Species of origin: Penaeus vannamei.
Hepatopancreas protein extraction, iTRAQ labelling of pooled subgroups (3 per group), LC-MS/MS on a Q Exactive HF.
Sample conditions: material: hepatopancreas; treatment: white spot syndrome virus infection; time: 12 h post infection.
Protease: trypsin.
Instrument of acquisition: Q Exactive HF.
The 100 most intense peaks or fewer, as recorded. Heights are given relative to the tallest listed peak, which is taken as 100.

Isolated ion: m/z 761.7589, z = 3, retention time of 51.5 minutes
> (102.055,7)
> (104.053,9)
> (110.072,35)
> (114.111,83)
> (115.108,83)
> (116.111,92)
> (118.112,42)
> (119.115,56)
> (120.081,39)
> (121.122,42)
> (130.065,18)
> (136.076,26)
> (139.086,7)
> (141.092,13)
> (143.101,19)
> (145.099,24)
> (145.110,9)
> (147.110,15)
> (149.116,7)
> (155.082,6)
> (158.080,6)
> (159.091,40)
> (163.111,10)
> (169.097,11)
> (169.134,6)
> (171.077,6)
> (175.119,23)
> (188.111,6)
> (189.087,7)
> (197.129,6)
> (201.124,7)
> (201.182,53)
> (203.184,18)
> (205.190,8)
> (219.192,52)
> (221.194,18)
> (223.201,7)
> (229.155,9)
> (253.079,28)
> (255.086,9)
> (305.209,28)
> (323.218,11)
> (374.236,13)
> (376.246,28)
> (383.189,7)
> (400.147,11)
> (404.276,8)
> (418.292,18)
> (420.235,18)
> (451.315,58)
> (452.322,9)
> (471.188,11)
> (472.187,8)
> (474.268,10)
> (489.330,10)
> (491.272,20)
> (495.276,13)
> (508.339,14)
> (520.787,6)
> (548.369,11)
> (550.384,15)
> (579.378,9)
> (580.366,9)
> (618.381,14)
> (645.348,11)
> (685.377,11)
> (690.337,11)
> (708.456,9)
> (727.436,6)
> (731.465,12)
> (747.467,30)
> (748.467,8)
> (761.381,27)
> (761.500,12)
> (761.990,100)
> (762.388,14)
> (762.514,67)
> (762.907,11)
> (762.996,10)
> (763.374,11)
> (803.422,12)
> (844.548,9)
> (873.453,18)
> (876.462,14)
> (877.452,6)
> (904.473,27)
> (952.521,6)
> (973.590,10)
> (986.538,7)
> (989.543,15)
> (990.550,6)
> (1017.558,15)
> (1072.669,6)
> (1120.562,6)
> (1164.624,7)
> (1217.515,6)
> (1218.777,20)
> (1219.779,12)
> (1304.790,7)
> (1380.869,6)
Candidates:
#1 [iTRAQ8plex]-EEAEIIMM[Oxidation]VGLPAAGK[iTRAQ8plex] (prob. 80%)
#2 [iTRAQ8plex]-EEAEIIM[Oxidation]MVGLPAAGK[iTRAQ8plex] (prob. 10%)
The site of the modification is ambiguous.
Source protein: Putative E1b-55kD-associated protein (C7M84_014819, A0A3R7SMF4)
Location: 562-577
Protein's organism: Penaeus vannamei
Precursor neutral mass: 2282.255 Da
Annotated peaks for the leading candidate: 102.055 [E immonium] | 104.053 [M immonium] | 114.111 [tag reporter] | 115.108 [tag reporter] | 116.111 [tag reporter] | 118.112 [tag reporter] | 119.115 [tag reporter] | 121.122 [tag reporter] | 374.236 [y5^2] | 451.315 [y1] | 452.322 [y1 13C] | 508.339 [y2] | 579.378 [y3] | 747.467 [y5] | 748.467 [y5 13C] | 763.374 [b4] | 876.462 [b5] | 989.543 [b6] | 990.550 [b6 13C]